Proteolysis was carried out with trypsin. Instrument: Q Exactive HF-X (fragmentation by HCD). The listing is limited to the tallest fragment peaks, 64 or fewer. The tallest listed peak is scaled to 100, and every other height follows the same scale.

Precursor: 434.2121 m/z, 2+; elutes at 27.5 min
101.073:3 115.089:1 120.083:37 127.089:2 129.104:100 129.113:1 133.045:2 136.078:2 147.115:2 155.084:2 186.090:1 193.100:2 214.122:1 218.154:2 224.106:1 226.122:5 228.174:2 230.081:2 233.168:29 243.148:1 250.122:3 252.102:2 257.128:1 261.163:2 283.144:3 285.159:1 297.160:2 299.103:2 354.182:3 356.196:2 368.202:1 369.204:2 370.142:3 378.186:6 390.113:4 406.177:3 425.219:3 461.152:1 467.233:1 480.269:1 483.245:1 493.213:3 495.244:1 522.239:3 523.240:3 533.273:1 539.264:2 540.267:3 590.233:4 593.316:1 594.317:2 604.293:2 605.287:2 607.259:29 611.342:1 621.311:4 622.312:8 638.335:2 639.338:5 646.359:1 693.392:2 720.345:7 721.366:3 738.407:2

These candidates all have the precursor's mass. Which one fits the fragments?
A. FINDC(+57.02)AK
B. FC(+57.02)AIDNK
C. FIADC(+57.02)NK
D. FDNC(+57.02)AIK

FINDC(+57.02)AK, choice A.

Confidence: 99%
Fragment assignments:
mz,ion
129.104,y1-H2O
120.083,imm. F
607.259,y5
233.168,a2
720.345,y6
378.186,y3
590.233,y5-NH3
390.113,int(NDC(+57.02))
493.213,y4
261.163,b2
133.045,imm. C(cam)
147.115,y1
218.154,y2
461.152,int(NDC(+57.02)A)